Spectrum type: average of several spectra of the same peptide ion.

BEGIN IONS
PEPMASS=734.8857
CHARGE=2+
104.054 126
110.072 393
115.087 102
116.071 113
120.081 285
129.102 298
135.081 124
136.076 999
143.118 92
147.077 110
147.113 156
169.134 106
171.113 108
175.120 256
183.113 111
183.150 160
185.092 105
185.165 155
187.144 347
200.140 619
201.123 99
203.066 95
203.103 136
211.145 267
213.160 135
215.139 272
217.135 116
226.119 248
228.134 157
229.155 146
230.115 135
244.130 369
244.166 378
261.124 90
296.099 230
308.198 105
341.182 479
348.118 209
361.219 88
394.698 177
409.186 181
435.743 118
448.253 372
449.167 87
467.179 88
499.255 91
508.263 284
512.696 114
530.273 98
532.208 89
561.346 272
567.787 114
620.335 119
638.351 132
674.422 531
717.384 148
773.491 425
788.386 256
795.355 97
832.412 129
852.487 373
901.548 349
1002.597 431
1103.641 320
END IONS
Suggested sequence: DSYTTQVLLSSVR (confidence 99%)
Residues the ladder does not order: D1-S2, S11-V12
What each peak is:
- 136.076: imm. Y
- 674.422: y6
- 1002.597: y9
- 773.491: y7
- 448.253: y4
- 901.548: y8
- 1103.641: y10
- 175.120: y1
- 348.118: b3-H2O
- 795.355: b7
- 203.066: b2
- 467.179: b4
- 361.219: y3
- 449.167: b4-H2O

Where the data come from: Organism: Escherichia coli. Fragmented by HCD.